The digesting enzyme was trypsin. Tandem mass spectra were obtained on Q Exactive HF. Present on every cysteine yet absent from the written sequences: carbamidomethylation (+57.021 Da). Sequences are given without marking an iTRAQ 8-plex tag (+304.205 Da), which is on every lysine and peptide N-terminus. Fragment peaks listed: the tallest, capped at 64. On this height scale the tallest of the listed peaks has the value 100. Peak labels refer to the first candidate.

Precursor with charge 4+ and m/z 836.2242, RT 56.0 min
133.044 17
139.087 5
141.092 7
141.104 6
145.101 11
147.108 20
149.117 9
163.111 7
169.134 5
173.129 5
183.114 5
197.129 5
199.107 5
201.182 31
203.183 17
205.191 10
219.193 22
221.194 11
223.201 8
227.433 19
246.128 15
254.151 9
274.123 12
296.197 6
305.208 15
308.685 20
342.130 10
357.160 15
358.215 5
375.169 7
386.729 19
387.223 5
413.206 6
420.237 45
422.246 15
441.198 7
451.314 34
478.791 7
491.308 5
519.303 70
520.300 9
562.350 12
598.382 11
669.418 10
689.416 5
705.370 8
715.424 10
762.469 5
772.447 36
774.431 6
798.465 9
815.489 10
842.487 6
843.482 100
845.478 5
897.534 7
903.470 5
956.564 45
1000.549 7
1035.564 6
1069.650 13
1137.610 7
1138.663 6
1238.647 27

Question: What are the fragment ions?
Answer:
- y1, 451.314
- y2, 598.382
- y3, 669.418
- y4, 798.465
- y5, 897.534
- y8, 1238.647
- y12++, 1000.549
- b1, 420.237
- b2, 519.303
- b4, 715.424
- b5, 772.447
- b6, 843.482
- b7, 956.564
- b8, 1069.650
- a2, 491.308
- a6, 815.489
- int(VP-CO), 169.134
- int(VP), 197.129
- int(PVG), 254.151
- int(VPV), 296.197
- int(CIT-H2O), 357.160
- int(CIT), 375.169
- int(PEDV), 441.198
- int(EK), 562.350
- immonium C(cam), 133.044
- intact tag, 305.208

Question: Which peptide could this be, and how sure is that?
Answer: DVPVGAIICITVEKPEDVEAFK 99%

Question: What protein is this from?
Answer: Acetyltransferase component of pyruvate dehydrogenase complex (DLAT, A0A452FG48), residues 156 to 177 (shared; other genes: 2).

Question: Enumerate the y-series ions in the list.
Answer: y1, y2, y3, y4, y5, y8 and y12.

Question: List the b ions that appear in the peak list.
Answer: b1, b2, b4, b5, b6, b7 and b8.